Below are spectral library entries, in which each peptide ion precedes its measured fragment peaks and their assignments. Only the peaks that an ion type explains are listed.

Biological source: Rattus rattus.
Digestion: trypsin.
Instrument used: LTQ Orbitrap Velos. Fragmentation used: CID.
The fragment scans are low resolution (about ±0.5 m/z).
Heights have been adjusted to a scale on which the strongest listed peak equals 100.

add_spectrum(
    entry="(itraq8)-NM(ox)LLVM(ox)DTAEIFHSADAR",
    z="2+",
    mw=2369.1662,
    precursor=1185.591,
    mz=[419.27,519.23,656.28,792.58,803.50,891.61,916.56,1045.63,1116.67,1153.89,1217.60,1218.58,1236.65,1332.62,1333.66,1454.80,1479.64,1480.66,1691.77,1692.72,1787.91,1939.00,1940.09],
    abundance=[3,3,4,3,4,3,4,3,3,100,12,9,6,4,4,3,3,3,2,3,2,3,2],
    ion=["b1","y5","y6","b4","y7","b5","y8","y9","y10","b7","y11","y11 iso1","b8-H2O","y12","y12 iso1","b10","y13","y13 iso1","y15","y15 iso1","y16-NH3","b14","b14 iso1"]
)
Conf.: 0.99

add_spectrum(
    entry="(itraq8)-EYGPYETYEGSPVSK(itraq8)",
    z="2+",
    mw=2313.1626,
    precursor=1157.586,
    mz=[406.26,434.19,435.29,451.47,520.35,538.32,539.37,569.40,579.27,597.33,598.25,654.38,655.43,733.61,734.56,735.63,821.56,822.56,860.39,878.63,879.62,886.54,914.55,915.57,989.64,1007.71,1008.67,1015.59,1043.54,1044.57,1126.60,1127.70,1170.73,1171.65,1253.79,1271.69,1272.71,1279.59,1289.64,1290.57,1307.55,1308.66,1382.75,1400.75,1401.84,1418.74,1436.67,1437.66,1493.70,1494.63,1562.69,1580.66,1581.62,1642.88,1660.81,1661.80,1699.85,1700.92,1717.87,1718.90,1758.96,1776.93,1777.86,1845.92,1846.94,1862.74,1863.90,1865.00,1880.88,1881.86],
    abundance=[5,61,11,26,6,40,10,16,6,44,12,46,11,6,100,24,19,10,6,57,20,14,30,13,13,32,12,9,72,34,22,13,21,6,8,62,26,7,11,8,35,12,8,16,9,6,86,52,19,20,56,69,43,9,47,36,9,12,64,58,5,30,22,17,12,6,16,13,58,57],
    ion=["a1","b1","b1 iso1","y1","y2-H2O","y2","y2 iso1","a2","b2-H2O","b2","b2 iso1","b3","b3 iso1","b4-H2O","y4","y4 iso1","y5","y5 iso1","y6-H2O","y6","y6 iso1","a5","b5","b5 iso1","y7-H2O","y7","y7 iso1","a6","b6","b6 iso1","b7-H2O","b7-H2O iso1","y8","y8 iso1","y9-H2O","y9","y9 iso1","a8","b8-H2O","b8-H2O iso1","b8","b8 iso1","y10-H2O","y10","y10 iso1","b9-H2O","b9","b9 iso1","b10","b10 iso1","b11-H2O","b11","b11 iso1","y12-H2O","y12","y12 iso1","y13-H2O","y13-NH3","y13","y13 iso1","b13-H2O","b13","b13 iso1","b14-H2O","b14-H2O iso1","y14-H2O","b14","b14 iso1","y14","y14 iso1"]
)
Conf.: 0.99

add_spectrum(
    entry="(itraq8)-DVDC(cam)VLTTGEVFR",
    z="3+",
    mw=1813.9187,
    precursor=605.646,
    mz=[175.10,305.27,322.29,405.39,420.33,421.35,422.44,447.34,452.94,461.95,503.91,519.33,520.37,545.43,550.31,551.33,554.40,624.49,633.47,634.38,635.41,698.11,708.44,709.42,747.60,794.47,795.45,809.50,810.50,821.19,875.48,893.55,894.50,904.57,905.55,922.56,923.59,1003.68,1006.61,1007.60,1107.57],
    abundance=[4,6,21,6,11,25,4,28,15,11,46,9,2,42,22,6,44,24,4,12,3,20,42,13,42,38,7,52,20,18,2,100,25,19,9,19,7,4,32,12,3],
    ion=["y1","y2-NH3","y2","y7²⁺","b1","y3","y3 iso1","b5²⁺","y8-H2O²⁺","y8²⁺","b6²⁺","b2","b2 iso1","b7-H2O²⁺","y4","y4 iso1","b7²⁺","b9-H2O²⁺","b9²⁺","b3","b3 iso1","b10²⁺","y6","y6 iso1","b11²⁺","b4","b4 iso1","y7","y7 iso1","b12²⁺","b5-H2O","b5","b5 iso1","y8-H2O","y8-H2O iso1","y8","y8 iso1","y9-H2O","b6","b6 iso1","b7"]
)
Conf.: 0.98

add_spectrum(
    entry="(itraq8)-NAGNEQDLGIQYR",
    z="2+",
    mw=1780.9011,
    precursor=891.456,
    mz=[338.32,419.28,420.33,462.42,466.30,490.30,547.29,579.41,636.40,637.45,661.39,662.34,732.44,749.53,750.52,773.55,790.51,791.58,846.53,864.60,865.68,918.51,919.47,975.62,992.58,993.62,1015.59,1016.57,1017.50,1033.54,1034.53,1103.70,1104.72,1121.58,1122.61,1146.57,1147.65,1203.66,1204.65,1235.61,1236.61,1292.62,1293.62,1316.79,1317.72,1346.63,1363.63,1364.64,1444.70,1445.75,1607.75,1608.78],
    abundance=[3,21,3,2,7,8,5,2,15,4,8,3,3,100,28,3,13,3,2,10,4,8,2,3,15,6,3,13,2,60,18,4,2,5,4,7,3,6,3,4,3,19,9,5,5,3,22,13,5,2,3,2],
    ion=["y2","b1","b1 iso1","a2","y3","b2","b3","y4","y5","y5 iso1","b4","b4 iso1","y6-NH3","y6","y6 iso1","b5-NH3","b5","b5 iso1","y7-H2O","y7","y7 iso1","b6","b6 iso1","y8-NH3","y8","y8 iso1","b7-H2O","b7-NH3","b7-NH3 iso1","b7","b7 iso1","y9-H2O","y9-H2O iso1","y9","y9 iso1","b8","b8 iso1","b9","b9 iso1","y10","y10 iso1","y11","y11 iso1","b10","b10 iso1","y12-NH3","y12","y12 iso1","b11","b11 iso1","b12","b12 iso1"]
)
Conf.: 0.99